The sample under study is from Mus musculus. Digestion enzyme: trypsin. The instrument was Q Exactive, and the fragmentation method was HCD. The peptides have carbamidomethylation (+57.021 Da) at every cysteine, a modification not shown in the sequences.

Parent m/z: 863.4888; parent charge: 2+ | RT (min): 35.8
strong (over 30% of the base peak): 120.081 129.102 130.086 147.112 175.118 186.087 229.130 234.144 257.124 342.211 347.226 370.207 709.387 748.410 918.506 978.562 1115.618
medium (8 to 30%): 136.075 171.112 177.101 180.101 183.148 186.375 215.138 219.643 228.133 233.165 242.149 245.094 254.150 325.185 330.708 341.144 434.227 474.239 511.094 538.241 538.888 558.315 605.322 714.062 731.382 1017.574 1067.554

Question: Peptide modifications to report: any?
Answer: None to report.

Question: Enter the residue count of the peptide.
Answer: 17 amino acid residues.

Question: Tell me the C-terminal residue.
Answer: Lysine, written K.

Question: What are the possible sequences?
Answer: GAGALLQHGLVNFTLSK
Assignment confidence: 0.99
Other candidates: none in contention

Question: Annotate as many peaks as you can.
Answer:
mz,ion
120.081,F immonium
129.102,y_1-H2O
130.086,y_1-NH3
147.112,y_1
171.112,int. GL
186.087,b_3
215.138,int. TL
229.130,a_4
234.144,y_2
242.149,int. LQ
257.124,b_4
342.211,a_5
347.226,y_3
370.207,b_5
558.315,y_10(2+)
709.387,y_6
731.382,b_8-NH3
748.410,b_8
918.506,b_10
978.562,y_9
1017.574,b_11
1115.618,y_10

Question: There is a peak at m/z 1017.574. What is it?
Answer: Ion: b_11. m/z: 1017.574. Corresponds to the first 11 residues (GAGALLQHGLV), charge 1+.